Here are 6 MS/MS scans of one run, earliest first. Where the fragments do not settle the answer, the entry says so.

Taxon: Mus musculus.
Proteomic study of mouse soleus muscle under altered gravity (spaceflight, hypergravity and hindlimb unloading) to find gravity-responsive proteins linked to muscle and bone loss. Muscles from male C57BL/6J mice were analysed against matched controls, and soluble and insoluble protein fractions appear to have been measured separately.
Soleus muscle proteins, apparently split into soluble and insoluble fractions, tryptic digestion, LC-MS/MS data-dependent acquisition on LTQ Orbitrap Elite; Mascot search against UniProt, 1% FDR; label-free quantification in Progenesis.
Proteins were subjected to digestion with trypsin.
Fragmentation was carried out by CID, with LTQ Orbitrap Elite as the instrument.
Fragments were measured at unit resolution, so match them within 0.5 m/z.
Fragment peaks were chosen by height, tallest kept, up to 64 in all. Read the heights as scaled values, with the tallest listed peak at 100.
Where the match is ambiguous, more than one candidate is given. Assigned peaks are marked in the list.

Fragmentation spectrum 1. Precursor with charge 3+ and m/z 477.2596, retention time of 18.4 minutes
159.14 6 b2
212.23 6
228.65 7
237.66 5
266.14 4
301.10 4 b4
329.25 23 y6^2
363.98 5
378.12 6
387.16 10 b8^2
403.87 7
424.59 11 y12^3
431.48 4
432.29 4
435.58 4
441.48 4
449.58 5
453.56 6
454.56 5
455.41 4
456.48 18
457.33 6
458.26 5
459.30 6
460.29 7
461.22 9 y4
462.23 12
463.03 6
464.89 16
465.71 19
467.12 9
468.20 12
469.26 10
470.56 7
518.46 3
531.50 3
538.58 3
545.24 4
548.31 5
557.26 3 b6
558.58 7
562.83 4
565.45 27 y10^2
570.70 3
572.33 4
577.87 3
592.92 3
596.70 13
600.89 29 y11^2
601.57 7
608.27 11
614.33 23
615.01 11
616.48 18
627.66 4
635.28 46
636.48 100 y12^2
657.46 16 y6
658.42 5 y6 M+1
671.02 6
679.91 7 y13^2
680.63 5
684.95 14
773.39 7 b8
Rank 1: ASAAAK(cam)SEPVSVQK [0.60]; or ASAAAKSE(cam)PVSVQK [0.10]

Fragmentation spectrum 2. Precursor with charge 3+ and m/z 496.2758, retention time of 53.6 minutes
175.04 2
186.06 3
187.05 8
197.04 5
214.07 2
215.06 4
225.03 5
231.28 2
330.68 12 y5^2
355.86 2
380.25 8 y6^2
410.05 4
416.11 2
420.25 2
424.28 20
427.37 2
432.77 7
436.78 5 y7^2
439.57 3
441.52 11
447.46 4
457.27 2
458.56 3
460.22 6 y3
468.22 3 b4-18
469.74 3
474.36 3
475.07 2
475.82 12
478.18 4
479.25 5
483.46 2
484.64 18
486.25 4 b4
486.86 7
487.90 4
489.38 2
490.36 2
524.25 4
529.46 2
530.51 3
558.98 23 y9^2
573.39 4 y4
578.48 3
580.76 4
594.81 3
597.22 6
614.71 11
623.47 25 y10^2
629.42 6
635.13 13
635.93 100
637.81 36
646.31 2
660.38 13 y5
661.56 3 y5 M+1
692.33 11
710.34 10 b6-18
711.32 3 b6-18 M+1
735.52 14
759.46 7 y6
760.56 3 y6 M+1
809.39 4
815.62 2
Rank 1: QLEDELVSLQK(cam)K [0.65]; or QLEDELVSLQKK(cam) [0.10]

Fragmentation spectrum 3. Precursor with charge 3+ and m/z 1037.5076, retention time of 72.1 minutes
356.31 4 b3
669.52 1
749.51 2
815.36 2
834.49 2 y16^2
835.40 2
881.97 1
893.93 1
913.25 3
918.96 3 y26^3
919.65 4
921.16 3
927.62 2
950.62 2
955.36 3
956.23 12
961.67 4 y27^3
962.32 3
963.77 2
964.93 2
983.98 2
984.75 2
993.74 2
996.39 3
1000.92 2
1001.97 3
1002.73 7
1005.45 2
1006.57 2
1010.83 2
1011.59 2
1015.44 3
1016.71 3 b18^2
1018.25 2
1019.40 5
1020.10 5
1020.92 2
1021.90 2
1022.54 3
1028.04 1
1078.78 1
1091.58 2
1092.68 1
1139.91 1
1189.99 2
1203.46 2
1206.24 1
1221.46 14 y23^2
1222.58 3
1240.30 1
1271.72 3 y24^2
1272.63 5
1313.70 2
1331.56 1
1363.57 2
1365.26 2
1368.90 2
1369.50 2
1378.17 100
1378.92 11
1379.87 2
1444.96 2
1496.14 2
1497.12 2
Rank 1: NLQPDTPYTITVVPVYTEGDGGRTSDTGR with an M+1 precursor [0.30]

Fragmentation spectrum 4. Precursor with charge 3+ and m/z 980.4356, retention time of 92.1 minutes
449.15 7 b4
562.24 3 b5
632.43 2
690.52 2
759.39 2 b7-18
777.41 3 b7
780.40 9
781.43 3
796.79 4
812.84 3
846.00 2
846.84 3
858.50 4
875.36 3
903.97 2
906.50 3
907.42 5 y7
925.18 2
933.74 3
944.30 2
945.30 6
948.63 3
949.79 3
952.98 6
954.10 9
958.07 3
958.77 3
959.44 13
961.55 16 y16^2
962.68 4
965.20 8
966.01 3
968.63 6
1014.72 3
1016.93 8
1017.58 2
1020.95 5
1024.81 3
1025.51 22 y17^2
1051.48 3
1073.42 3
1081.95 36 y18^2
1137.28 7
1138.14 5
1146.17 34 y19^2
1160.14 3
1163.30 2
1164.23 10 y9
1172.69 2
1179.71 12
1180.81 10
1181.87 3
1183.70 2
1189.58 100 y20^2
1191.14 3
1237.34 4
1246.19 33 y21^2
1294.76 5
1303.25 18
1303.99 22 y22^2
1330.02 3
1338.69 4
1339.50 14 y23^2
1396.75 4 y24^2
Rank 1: M(ox)DADLSQLQTEVEEAVQEC(cam)RN(deam)AEEK [0.60]; or M(ox)DADLSQLQTEVEEAVQ(deam)EC(cam)RNAEEK [0.30]

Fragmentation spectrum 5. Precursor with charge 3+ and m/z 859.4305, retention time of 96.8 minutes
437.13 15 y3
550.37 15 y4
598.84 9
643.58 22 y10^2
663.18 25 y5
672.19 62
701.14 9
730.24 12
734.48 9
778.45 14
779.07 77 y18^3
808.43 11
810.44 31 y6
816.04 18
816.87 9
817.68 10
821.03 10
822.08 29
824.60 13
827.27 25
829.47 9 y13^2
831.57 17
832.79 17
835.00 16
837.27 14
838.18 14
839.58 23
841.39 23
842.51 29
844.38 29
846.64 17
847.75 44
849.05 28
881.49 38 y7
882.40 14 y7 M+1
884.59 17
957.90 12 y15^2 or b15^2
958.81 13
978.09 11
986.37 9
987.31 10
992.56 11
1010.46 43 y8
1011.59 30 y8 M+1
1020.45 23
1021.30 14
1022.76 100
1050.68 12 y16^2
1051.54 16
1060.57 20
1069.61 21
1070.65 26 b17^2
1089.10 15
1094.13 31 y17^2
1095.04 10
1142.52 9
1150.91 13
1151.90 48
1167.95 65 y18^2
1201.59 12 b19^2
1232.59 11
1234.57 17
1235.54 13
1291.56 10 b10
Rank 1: IEFSK(cam)EQQEDFKEAFLLFDR [0.30]; or IEFSKE(cam)QQEDFKEAFLLFDR [0.20]; or IEFSKEQQE(cam)DFKEAFLLFDR [0.10]; or IEFSKEQQEDFK(cam)EAFLLFDR [0.10]

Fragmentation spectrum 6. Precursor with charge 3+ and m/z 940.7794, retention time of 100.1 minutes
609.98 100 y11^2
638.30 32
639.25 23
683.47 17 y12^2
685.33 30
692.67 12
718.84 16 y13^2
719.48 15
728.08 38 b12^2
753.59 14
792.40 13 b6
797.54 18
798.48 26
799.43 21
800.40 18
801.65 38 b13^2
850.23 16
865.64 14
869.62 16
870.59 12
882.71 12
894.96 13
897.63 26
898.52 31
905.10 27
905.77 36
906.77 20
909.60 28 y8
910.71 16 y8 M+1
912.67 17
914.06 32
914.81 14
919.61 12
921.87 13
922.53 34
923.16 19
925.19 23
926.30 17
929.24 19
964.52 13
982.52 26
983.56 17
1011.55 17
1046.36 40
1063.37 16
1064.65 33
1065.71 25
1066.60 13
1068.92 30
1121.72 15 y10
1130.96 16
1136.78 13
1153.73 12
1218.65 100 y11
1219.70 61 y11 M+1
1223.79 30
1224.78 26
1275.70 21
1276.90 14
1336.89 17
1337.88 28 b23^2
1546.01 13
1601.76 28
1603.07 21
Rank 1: FSK(cm)EEIDQMFAAFPPDVTGNLDYK [0.30]